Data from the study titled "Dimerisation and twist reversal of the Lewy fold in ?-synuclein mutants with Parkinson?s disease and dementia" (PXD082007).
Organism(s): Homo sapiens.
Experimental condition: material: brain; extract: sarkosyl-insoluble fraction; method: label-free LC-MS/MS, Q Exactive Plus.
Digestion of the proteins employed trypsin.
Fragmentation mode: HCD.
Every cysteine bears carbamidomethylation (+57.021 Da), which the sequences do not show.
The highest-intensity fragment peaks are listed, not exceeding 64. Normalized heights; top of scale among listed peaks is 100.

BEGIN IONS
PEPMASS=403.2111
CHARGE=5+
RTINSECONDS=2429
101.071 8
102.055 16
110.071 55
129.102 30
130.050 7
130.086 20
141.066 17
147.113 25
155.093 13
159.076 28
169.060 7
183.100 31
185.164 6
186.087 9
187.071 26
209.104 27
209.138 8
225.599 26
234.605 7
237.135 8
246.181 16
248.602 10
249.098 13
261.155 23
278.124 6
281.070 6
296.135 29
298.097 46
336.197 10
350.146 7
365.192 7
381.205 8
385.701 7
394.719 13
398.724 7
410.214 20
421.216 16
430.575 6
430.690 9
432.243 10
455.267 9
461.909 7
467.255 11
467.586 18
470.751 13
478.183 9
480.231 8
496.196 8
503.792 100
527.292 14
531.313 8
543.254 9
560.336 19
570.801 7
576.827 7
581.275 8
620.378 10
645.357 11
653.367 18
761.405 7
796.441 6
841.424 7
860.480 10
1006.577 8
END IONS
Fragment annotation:
147.113,y1 +K
261.155,y2 +N
385.701,y6²⁺
841.424,y7 +A
421.216,y7²⁺
470.751,y8²⁺ +V
527.292,y9²⁺ +L
576.827,y10²⁺ +V
645.357,y11²⁺ +H
430.575,y11³⁺
298.097,b2 +HC
496.196,b4 +PT
248.602,b4²⁺
430.690,b7²⁺ +VQH
480.231,b8²⁺ +V
129.102,y1-H2O
130.086,y1-NH3
478.183,b4-H2O
365.192,int. VQH
101.071,Imm-Q
110.071,Imm-H
Suggested sequence: HCPTVQHVLVAHRTDNK [confident, 99%]
PTMs: only the fixed ones; Precursor mass error: +1.0 ppm; Explained intensity: 35%; Bonds covered: 10 of 16; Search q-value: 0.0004; Protein: Acetyl-coenzyme A synthetase 2-like, mitochondrial (ACSS1, Q9NUB1); Protein positions: 241-257